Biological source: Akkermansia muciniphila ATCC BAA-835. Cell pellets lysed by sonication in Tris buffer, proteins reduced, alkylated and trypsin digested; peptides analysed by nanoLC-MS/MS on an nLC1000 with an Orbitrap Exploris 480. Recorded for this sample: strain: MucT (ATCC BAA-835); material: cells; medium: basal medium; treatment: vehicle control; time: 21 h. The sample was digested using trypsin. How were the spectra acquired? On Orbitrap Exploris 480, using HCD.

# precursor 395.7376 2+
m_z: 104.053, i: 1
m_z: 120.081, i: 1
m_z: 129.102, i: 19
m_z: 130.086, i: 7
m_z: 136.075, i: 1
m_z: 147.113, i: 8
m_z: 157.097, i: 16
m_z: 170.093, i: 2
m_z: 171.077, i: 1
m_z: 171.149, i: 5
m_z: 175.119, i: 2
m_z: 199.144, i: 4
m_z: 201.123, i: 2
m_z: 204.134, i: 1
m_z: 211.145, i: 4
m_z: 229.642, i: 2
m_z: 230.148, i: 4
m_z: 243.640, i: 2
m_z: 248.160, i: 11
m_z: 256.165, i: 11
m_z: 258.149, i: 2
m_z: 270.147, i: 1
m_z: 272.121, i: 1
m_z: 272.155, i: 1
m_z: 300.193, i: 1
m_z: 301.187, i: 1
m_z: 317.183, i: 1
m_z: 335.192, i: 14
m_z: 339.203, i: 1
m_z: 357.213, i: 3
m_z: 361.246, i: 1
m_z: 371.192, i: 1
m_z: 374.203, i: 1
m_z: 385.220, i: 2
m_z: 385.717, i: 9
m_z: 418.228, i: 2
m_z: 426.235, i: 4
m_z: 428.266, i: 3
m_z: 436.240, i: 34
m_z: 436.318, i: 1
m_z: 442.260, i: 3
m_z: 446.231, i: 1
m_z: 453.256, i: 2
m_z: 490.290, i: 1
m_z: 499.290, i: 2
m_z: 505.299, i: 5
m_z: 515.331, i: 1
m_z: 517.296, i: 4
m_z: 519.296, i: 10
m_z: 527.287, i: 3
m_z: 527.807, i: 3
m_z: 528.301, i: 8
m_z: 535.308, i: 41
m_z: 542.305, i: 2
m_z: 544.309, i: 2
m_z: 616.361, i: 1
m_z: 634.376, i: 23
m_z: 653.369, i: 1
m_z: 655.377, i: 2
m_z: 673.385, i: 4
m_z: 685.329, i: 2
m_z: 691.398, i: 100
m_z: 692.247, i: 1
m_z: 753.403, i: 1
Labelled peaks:
- y7, 691.40
- y5, 535.31
- y4, 436.24
- y6, 634.38
- a2, 129.10
- b2, 157.10
- y3, 335.19
- y2, 248.16
- b3, 256.17
- y1, 147.11
- y1-NH3, 130.09
- int. VV-CO, 171.15
- y5-H2O, 517.30
- y7-H2O, 673.39
- int. VV, 199.14
- y2-H2O, 230.15
- int. GVVT, 357.21
- int. VT, 201.12
- y4-H2O, 418.23
- y6-H2O, 616.36
- int. VVT, 300.19
- y3-H2O, 317.18
Match: VGVVTSTK 99%
Error: +1.3 ppm
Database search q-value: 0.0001
Organism: Akkermansia muciniphila
Stretches of unproven order: none